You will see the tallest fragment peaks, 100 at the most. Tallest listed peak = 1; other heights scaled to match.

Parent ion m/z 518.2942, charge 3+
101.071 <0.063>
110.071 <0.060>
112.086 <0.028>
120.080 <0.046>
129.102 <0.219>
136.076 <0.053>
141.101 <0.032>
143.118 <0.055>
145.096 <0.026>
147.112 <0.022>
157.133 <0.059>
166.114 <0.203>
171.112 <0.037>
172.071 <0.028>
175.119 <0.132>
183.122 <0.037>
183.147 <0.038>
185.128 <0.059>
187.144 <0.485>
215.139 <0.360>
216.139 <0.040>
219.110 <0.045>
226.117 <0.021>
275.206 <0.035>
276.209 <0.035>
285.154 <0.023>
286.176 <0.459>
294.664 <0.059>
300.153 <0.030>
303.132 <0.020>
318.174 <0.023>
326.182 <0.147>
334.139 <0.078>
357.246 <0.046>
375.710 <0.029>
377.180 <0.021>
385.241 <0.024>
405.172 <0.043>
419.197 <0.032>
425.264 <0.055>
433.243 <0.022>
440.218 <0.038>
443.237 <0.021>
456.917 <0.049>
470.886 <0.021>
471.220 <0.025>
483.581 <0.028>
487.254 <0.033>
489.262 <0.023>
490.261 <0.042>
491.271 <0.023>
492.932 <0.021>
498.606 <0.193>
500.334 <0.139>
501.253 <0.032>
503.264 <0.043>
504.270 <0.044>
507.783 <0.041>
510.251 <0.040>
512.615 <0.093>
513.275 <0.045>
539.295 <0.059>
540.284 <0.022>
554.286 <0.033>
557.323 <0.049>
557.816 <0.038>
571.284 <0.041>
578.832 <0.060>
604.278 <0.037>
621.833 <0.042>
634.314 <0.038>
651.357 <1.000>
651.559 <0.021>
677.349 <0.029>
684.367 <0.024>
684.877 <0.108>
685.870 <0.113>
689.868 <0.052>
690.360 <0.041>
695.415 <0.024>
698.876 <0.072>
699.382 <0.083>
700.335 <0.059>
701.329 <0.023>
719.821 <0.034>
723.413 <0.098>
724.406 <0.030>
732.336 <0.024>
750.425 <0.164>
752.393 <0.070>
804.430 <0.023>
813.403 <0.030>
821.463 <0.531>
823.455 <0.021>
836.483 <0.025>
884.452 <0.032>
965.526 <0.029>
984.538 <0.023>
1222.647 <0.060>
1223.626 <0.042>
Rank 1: [Delta:H(2)C(2)]-RQEVIALEQERR [leaning, 70%]
Peak labels:
y1+	175.119
y2++	166.114
y4++	294.664
y8++	507.783
y9++	557.323
y10++	621.833
y11++	685.870
b1+	183.122
b3+	440.218
b4+	539.295
b6+	723.413
b7+	836.483
b8+	965.526
b10+	1222.647
b11++	689.868
y3-NH3+	443.237
y4-NH3+	571.284
y5-NH3+	700.335
y7-NH3+	884.452
y11-NH3++	677.349
b5-NH3++	318.174
a6+	695.415
parent-NH3+++	512.615
imm(Q)	101.071
imm(R-NH3)	112.086

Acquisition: The sample is from Akkermansia muciniphila ATCC BAA-835. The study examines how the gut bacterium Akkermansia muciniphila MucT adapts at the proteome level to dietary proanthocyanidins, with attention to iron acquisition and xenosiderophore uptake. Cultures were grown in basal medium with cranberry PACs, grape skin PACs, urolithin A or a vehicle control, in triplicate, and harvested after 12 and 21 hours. Experimental condition: strain: MucT (ATCC BAA-835); material: cells; medium: basal medium; treatment: vehicle control; time: 21 h. Protein digestion was performed with trypsin. Instrument: Orbitrap Exploris 480, HCD.